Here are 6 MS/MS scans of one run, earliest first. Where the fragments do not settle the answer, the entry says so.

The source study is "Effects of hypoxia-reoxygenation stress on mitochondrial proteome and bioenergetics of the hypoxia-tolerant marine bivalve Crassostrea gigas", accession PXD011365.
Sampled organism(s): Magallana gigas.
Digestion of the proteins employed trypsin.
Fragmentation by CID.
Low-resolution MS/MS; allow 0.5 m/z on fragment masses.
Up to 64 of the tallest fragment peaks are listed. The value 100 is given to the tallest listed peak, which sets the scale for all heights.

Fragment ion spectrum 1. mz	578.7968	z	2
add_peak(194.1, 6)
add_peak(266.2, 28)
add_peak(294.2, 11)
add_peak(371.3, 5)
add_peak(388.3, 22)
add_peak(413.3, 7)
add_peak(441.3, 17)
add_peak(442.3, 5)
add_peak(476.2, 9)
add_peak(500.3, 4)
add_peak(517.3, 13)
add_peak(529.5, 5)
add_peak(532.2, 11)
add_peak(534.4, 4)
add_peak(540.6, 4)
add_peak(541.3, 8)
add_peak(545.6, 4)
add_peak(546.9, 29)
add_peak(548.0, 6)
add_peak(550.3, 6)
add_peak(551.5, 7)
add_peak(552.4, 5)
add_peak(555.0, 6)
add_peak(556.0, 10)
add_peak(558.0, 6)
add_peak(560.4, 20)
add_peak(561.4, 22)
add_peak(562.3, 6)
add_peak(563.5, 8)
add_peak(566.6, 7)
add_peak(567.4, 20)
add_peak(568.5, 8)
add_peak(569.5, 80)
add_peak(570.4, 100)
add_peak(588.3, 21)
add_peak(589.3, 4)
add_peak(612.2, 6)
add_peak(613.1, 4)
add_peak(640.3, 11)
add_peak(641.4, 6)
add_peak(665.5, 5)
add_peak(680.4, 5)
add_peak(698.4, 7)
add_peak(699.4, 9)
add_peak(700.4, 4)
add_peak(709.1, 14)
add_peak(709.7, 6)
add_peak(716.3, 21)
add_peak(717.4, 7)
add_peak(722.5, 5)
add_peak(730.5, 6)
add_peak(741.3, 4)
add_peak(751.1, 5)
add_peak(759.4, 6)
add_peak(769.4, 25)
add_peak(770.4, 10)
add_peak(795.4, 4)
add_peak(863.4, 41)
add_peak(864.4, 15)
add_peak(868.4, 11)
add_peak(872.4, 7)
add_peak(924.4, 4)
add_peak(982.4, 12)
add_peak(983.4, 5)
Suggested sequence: (cam)-HVFQAEVNR
Certainty: medium, 70%
Other contenders: another sequence or form - very low, 30%
Peak identities:
* 266.2 = a2
* 294.2 = b2
* 388.3 = y3
* 413.3 = a3
* 441.3 = b3
* 442.3 = b3 isotope
* 500.3 = y4-NH3
* 517.3 = y4
* 569.5 = prec-H2O++
* 588.3 = y5
* 589.3 = y5 isotope
* 640.3 = b5
* 641.4 = b5 isotope
* 698.4 = y6-H2O
* 699.4 = y6-NH3
* 700.4 = y6-NH3 isotope
* 716.3 = y6
* 717.4 = y6 isotope
* 741.3 = a6
* 769.4 = b6
* 770.4 = b6 isotope
* 863.4 = y7
* 864.4 = y7 isotope
* 868.4 = b7
* 982.4 = b8
* 983.4 = b8 isotope

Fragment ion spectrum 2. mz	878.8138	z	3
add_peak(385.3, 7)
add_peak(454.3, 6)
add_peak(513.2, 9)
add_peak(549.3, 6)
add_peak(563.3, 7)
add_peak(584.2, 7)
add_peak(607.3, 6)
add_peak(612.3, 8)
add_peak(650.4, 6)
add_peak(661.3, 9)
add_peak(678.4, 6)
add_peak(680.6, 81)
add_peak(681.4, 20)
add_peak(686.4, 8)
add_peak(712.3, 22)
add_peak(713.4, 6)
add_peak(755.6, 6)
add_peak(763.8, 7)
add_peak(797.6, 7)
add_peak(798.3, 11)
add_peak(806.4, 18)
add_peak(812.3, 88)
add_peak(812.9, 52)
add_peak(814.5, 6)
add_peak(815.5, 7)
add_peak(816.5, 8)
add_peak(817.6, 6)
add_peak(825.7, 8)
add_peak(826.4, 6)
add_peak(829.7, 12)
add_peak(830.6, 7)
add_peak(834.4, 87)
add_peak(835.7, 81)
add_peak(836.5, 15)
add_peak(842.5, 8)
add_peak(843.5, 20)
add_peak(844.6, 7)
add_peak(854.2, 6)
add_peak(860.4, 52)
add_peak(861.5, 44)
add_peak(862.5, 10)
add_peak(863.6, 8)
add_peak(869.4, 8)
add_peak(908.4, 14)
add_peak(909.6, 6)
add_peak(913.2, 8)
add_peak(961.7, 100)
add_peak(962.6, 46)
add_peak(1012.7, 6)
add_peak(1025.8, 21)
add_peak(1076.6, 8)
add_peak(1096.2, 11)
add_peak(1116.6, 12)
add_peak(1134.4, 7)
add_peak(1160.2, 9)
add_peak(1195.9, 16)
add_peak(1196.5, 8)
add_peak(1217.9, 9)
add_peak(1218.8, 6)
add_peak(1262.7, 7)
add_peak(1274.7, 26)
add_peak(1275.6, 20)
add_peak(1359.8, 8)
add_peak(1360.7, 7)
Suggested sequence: KAPASEKPPPAAEPPKEPAKPAEAPK isolated at M+1
Certainty: fairly high, 90%
Other contenders: n/a
Modified residues: none
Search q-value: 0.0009
From protein: Dihydrolipoyllysine-residue succinyltransferase component of 2-oxoglutarate dehydrogenase complex, mitochondrial (CGI_10022027, K1RJ48)
Organism: Magallana gigas
Residues whose order the peaks leave open: K1-A2, P3-E6, P9-E13, P15-E17, P18-K20, P21-A24, P25-K26
Peak identities:
* 584.2 = b6
* 612.3 = y6
* 680.6 = y13++
* 686.4 = b14++
* 712.3 = b7
* 713.4 = b7 isotope
* 812.3 = y24+++
* 908.4 = y9
* 909.6 = y9 isotope
* 913.2 = y18++
* 961.7 = y19++
* 1025.8 = y20++
* 1160.2 = b23++ or y23-H2O++
* 1195.9 = b24++
* 1217.9 = y24++
* 1262.7 = y12
* 1274.7 = b13
* 1275.6 = b13 isotope
* 1359.8 = y13
* 1360.7 = y13 isotope

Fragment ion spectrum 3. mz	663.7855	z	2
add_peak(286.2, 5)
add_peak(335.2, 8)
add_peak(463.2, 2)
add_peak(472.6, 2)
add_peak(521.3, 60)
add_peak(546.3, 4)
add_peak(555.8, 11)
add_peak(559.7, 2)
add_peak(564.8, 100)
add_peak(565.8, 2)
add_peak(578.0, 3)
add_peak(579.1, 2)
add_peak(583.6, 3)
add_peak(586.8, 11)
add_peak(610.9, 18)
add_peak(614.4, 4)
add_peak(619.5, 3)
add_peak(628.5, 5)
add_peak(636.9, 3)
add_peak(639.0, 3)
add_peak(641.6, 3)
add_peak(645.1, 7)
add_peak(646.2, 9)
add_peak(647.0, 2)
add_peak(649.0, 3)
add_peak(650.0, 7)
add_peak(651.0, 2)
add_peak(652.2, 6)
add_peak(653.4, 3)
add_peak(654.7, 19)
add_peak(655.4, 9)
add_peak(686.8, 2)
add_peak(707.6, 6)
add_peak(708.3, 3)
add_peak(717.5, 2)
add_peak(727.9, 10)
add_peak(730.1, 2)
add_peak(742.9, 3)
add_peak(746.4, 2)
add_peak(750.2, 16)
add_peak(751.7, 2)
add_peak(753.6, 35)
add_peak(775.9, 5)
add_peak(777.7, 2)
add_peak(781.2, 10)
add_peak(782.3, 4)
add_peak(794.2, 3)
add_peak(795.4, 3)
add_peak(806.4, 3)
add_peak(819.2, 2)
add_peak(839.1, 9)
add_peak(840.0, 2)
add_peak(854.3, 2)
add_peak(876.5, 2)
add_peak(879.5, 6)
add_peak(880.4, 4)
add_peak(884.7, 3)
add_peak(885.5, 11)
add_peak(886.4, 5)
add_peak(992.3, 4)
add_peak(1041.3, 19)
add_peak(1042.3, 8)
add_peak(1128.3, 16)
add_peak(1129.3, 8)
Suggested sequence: VVSPYN(deam)SEDC(cam)R
Certainty: fairly high, 90%
Other contenders: n/a
Modified residues: deamidation on N6 and carbamidomethylation on C10
Mass error: +0.5 ppm
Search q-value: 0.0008
Residues whose order the peaks leave open: N6-D9, C10-R11
Peak identities:
* 286.2 = b3
* 335.2 = y2
* 472.6 = y7++
* 521.3 = y8++
* 546.3 = b5
* 555.8 = y9-H2O++
* 564.8 = y9++
* 654.7 = prec-H2O++
* 781.2 = y6
* 782.3 = y6 isotope
* 992.3 = b9
* 1041.3 = y8
* 1042.3 = y8 isotope
* 1128.3 = y9
* 1129.3 = y9 isotope

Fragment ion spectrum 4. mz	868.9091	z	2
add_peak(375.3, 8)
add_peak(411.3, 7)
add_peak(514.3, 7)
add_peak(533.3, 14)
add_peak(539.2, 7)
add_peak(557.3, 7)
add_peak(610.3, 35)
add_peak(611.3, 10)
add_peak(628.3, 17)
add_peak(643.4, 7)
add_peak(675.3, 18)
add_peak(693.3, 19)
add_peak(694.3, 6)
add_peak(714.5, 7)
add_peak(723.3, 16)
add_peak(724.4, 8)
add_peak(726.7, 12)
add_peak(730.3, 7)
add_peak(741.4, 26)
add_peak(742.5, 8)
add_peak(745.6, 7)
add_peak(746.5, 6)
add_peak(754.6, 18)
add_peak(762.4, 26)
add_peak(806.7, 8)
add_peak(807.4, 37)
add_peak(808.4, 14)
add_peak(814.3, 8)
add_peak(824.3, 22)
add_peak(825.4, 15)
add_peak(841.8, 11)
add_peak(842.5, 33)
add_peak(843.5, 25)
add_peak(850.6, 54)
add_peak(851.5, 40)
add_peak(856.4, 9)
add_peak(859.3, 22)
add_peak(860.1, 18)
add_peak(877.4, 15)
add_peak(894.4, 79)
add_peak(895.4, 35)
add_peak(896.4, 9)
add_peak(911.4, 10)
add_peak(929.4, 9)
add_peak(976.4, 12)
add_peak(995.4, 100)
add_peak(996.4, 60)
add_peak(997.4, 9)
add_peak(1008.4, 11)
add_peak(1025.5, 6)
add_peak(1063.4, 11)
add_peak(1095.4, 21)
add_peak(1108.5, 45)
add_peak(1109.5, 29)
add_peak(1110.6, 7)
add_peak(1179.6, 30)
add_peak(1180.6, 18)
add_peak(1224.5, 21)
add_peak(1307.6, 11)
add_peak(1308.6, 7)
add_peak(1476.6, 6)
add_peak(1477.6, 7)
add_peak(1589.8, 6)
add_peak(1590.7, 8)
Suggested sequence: EVAEQALTSNC(cam)GTDLK isolated at M+1
Certainty: fairly high, 95%
Other contenders: n/a
Modified residues: carbamidomethylation on C11
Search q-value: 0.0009
Residues whose order the peaks leave open: E1-V2, A3-E4, G12-T13, L15-K16
Peak identities:
* 375.3 = y3
* 411.3 = b4-H2O
* 533.3 = y5
* 539.2 = b5-H2O
* 557.3 = b5
* 610.3 = b6-H2O
* 628.3 = b6
* 675.3 = y6-H2O
* 693.3 = y6
* 694.3 = y6 isotope
* 723.3 = b7-H2O
* 741.4 = b7
* 742.5 = b7 isotope
* 745.6 = y14-H2O++
* 754.6 = y14++
* 807.4 = y7
* 808.4 = y7 isotope
* 842.5 = b8
* 859.3 = prec-H2O++
* 877.4 = y8-NH3
* 894.4 = y8
* 895.4 = y8 isotope
* 911.4 = b9-H2O
* 929.4 = b9
* 995.4 = y9
* 996.4 = y9 isotope
* 1025.5 = b10-H2O
* 1108.5 = y10
* 1109.5 = y10 isotope
* 1179.6 = y11
* 1180.6 = y11 isotope
* 1307.6 = y12
* 1308.6 = y12 isotope
* 1476.6 = b14

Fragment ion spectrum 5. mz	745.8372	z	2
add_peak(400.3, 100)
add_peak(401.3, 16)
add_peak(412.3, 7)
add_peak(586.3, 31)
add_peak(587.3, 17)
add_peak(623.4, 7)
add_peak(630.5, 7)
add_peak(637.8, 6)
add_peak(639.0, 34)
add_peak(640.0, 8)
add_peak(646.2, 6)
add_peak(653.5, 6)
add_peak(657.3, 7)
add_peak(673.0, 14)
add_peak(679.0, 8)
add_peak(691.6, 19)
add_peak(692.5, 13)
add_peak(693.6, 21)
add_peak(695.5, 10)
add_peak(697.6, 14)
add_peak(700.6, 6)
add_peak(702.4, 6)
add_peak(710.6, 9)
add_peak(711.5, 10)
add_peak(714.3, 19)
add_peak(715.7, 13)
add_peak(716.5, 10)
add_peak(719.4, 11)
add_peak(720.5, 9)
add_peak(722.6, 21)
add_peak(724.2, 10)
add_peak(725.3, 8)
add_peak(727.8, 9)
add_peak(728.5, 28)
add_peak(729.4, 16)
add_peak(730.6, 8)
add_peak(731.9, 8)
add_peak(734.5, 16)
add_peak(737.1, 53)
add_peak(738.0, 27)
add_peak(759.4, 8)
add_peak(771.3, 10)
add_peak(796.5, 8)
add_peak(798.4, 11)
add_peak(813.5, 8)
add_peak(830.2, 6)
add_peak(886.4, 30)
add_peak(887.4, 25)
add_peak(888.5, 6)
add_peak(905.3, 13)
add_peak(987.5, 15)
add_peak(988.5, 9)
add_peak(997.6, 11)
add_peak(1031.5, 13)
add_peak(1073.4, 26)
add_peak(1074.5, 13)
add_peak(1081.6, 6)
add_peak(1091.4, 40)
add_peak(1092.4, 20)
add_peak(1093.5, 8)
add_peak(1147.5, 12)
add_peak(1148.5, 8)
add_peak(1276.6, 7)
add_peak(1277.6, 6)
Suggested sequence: TLEC(cam)TN(deam)GGAWPQR
Certainty: high, 99%
Other contenders: n/a
Modified residues: carbamidomethylation on C4 and deamidation on N6
Mass error: -1.4 ppm
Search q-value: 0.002
Residues whose order the peaks leave open: P11-R13
Peak identities:
* 400.3 = y3
* 401.3 = y3 isotope
* 586.3 = y4
* 639.0 = y11++
* 657.3 = y5
* 695.5 = y12++
* 702.4 = b6-H2O
* 714.3 = y6
* 737.1 = prec-H2O++
* 771.3 = y7
* 886.4 = y8
* 905.3 = b9
* 987.5 = y9
* 988.5 = y9 isotope
* 1073.4 = b10-H2O
* 1091.4 = b10
* 1092.4 = b10 isotope
* 1147.5 = y10
* 1148.5 = y10 isotope
* 1276.6 = y11
* 1277.6 = y11 isotope

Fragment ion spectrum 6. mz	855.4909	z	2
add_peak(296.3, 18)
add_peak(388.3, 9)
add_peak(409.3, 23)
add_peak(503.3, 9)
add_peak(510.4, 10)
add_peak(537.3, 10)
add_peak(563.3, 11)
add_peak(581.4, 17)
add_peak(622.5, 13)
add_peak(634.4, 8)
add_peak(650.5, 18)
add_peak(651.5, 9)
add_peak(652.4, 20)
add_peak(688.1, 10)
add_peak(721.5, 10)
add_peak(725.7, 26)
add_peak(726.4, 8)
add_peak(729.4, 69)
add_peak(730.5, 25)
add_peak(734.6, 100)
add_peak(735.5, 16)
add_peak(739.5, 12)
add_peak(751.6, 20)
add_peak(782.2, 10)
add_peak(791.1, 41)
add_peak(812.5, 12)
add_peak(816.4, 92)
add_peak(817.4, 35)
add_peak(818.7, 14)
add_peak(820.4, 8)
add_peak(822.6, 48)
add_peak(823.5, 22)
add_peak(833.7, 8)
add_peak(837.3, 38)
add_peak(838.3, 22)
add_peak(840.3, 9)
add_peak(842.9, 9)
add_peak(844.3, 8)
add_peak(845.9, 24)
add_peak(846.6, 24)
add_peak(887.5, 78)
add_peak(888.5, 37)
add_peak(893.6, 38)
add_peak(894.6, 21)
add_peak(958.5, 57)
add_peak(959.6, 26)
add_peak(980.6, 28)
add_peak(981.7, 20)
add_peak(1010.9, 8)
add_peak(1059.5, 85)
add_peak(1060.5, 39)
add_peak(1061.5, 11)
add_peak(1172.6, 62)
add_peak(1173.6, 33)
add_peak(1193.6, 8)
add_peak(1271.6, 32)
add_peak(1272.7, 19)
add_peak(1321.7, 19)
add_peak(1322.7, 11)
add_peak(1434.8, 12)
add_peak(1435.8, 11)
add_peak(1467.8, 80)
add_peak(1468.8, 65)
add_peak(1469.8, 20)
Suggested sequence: KIPVVITAASPEDIQK isolated at M+1
Certainty: fairly high, 90%
Other contenders: n/a
Modified residues: none
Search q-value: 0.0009
Residues whose order the peaks leave open: P3-V4, P11-E12, Q15-K16
Peak identities:
* 388.3 = y3
* 503.3 = y4
* 537.3 = b5
* 622.5 = a6
* 650.5 = b6
* 651.5 = b6 isotope
* 729.4 = y6
* 730.5 = y6 isotope
* 734.6 = y14++
* 751.6 = b7
* 791.1 = y15++
* 816.4 = y7
* 817.4 = y7 isotope
* 822.6 = b8
* 823.5 = b8 isotope
* 845.9 = prec-H2O++
* 887.5 = y8
* 888.5 = y8 isotope
* 893.6 = b9
* 894.6 = b9 isotope
* 958.5 = y9
* 959.6 = y9 isotope
* 980.6 = b10
* 981.7 = b10 isotope
* 1059.5 = y10
* 1060.5 = y10 isotope
* 1172.6 = y11
* 1173.6 = y11 isotope
* 1271.6 = y12
* 1272.7 = y12 isotope
* 1321.7 = b13
* 1322.7 = b13 isotope
* 1434.8 = b14
* 1435.8 = b14 isotope
* 1467.8 = y14
* 1468.8 = y14 isotope